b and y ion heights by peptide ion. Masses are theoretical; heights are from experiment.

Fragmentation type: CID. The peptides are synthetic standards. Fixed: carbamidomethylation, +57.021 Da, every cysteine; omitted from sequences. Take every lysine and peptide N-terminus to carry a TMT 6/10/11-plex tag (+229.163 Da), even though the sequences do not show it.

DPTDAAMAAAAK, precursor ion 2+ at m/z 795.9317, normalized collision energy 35
345.20 410 b1
376.28 150 y1
442.25 10 b2
447.31 170 y2
518.35 200 y3
524.79 10 y9 2+
543.30 40 b3
575.31 20 y10 2+
589.39 190 y4
623.84 50 y11 2+
658.32 999 b4
660.42 240 y5
729.36 190 b5
800.40 80 b6
862.50 130 y7
931.44 150 b7
933.54 839 y8
1002.48 150 b8
1048.57 60 y9
1073.51 130 b9
1144.55 120 b10
1149.61 10 y10
1215.59 90 b11
1246.67 579 y11